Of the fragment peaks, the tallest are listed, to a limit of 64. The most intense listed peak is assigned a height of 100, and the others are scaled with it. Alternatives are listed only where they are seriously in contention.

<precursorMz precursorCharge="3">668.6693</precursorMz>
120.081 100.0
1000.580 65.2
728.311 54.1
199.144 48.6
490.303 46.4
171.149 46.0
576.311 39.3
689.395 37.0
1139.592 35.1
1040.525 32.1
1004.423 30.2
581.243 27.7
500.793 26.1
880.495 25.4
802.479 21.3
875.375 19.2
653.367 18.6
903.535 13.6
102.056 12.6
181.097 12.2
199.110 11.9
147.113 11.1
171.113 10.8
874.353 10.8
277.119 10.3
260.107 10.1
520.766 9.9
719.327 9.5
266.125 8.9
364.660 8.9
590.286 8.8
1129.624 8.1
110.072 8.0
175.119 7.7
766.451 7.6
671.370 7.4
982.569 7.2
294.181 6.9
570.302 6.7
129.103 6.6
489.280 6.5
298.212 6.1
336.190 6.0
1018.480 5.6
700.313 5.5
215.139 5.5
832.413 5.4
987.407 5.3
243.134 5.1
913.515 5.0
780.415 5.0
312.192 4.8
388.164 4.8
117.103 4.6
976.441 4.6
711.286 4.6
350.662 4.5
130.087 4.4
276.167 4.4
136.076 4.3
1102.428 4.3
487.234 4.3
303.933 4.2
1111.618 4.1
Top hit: HQSGGNFFEPTLLSNVTR
Assignment confidence: secure
Mods: none | Calculated monoisotopic mass: 2002.9861 Da | Precursor error: -0.0 ppm | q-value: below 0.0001 | Protein match: Succinate-semialdehyde dehydrogenase, mitochondrial (Aldh5a1, Q8BWF0) | Position in protein: 401-418 | Observed mass: 2002.986 Da | Residues the ladder does not order: H1-Q2, S3-N6, N15-V16
Peak labels: 175.119 (y1) | 276.167 (y2) | 489.280 (y4) | 576.311 (y5) | 689.395 (y6) | 802.479 (y7) | 903.535 (y8) | 1000.580 (y9) | 500.793 (y9^2+) | 1129.624 (y10) | 266.125 (b2) | 581.243 (b6) | 728.311 (b7) | 364.660 (b7^2+) | 875.375 (b8) | 1004.423 (b9) | 982.569 (y9-H2O) | 1111.618 (y10-H2O) | 711.286 (b7-NH3) | 700.313 (a7) | 171.113 (int. PT-CO) | 181.097 (int. PT-H2O) | 199.110 (int. PT) | 215.139 (int. TL) | 277.119 (int. FE) | 294.181 (int. PTL-H2O) | 312.192 (int. PTL) | 102.056 (immonium E) | 110.072 (immonium H) | 120.081 (immonium F)
Likely interfering peptide: VVVC(+57.02)NLYPFVK (2+), giving 147.113 (y1) | 199.144 (b2) | 298.212 (b3) | 490.303 (y4) | 653.367 (y5) | 766.451 (y6) | 880.495 (y7) | 1040.525 (y8) | 1139.592 (y9)

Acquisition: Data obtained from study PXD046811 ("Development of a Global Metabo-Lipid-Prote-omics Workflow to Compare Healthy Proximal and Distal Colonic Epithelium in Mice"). Species: Mus musculus. Conditions of this sample: genotype: wild type; health: healthy. Protein digestion was performed with trypsin. Peptides were fragmented with HCD and the spectra were recorded on Q Exactive HF-X.